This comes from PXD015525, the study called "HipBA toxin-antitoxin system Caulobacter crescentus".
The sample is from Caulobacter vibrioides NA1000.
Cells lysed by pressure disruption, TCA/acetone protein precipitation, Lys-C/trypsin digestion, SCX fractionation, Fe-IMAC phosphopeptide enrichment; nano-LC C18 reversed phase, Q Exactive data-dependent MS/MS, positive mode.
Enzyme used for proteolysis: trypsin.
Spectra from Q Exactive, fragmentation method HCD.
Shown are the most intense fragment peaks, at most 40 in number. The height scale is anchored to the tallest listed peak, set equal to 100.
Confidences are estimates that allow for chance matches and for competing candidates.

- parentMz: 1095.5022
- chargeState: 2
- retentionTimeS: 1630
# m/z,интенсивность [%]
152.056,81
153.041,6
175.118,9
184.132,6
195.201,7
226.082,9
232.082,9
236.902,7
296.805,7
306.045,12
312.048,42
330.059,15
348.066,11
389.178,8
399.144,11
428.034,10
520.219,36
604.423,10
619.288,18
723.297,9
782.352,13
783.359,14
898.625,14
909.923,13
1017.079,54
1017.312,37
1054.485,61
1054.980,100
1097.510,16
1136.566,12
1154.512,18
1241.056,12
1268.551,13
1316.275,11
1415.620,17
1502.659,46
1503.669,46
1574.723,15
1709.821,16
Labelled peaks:
m/z 520.219: y4
m/z 619.288: y5
m/z 782.352: y6
m/z 1154.512: y10
m/z 1268.551: y11
m/z 1415.620: y12
m/z 1502.659: y13
m/z 1503.669: y13+i
Candidate: VTDGPFASFNGSVEYVDEEK
Confidence: probable, 90%
Calculated monoisotopic mass: 2188.9801 Da
Share of listed intensity explained: 24%
Bonds covered: 7 of 19
Protein's organism: Caulobacter vibrioides